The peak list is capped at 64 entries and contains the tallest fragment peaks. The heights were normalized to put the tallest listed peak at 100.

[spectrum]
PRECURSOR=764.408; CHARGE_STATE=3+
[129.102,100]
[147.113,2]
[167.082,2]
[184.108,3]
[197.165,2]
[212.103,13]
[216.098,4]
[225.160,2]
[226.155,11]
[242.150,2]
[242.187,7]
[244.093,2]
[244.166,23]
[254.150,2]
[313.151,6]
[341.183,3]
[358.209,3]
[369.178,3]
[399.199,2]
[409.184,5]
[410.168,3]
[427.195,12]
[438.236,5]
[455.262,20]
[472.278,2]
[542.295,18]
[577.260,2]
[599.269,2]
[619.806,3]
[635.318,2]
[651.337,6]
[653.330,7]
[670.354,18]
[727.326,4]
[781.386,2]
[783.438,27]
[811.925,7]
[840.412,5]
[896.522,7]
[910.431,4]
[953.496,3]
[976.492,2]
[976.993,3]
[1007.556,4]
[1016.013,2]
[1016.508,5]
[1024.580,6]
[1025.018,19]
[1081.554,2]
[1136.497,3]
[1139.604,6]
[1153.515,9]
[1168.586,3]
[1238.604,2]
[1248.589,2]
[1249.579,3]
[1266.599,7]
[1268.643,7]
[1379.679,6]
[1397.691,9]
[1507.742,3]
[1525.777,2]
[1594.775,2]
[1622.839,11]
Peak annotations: y1 at 147.113; y2 at 244.166; y3 at 358.209; y4 at 455.262; y5 at 542.295; y6 at 670.354; y7 at 783.438; y8 at 896.522; y9 at 1024.580; y10 at 1139.604; y11 at 1268.643; y12 at 1397.691; y13 at 1525.777; y14 at 1622.839; y14^2+ at 811.925; y17^2+ at 976.492; y17^3+ at 651.337; y18^2+ at 1025.018; b2 at 242.187; y1-H2O at 129.102; y2-H2O at 226.155; y3-NH3 at 341.183; y4-NH3 at 438.236; y6-NH3 at 653.330; y9-NH3 at 1007.556; y12-H2O at 1379.679; y18-H2O^2+ at 1016.013; y18-NH3^2+ at 1016.508; b2-NH3 at 225.160; int. PN-CO at 184.108; int. PN at 212.103; int. NT at 216.098; int. QI at 242.150; int. DQ at 244.093; int. PNT at 313.151; int. PNTN at 427.195; int. PKEED at 599.269; int. PKEEDQ at 727.326; y17^2+ M+1 at 976.993
Proposed peptides: {"IKPNTNPKEEDQIIQSPNPK picked at isotope +1": 0.90}
Modified residues: none
Matched intensity: 84%
Bond coverage: 16 of 19
Measured neutral mass: 2290.202 Da (M+1 peak)
Order taken from the database: I1-K2, N4-N6

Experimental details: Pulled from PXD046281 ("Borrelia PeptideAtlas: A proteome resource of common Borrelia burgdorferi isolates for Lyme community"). Source organism: Borreliella burgdorferi. Cultured spirochetes; membrane proteins enriched by surface biotinylation, total proteome fractionated by high pH reversed-phase chromatography; tryptic digests analysed by LC-MS/MS (Q Exactive and other instruments). The sample: run type: fraction series; strain: B31-5A4; extract: total proteome, high pH reversed-phase fractionation; fraction: fraction 12.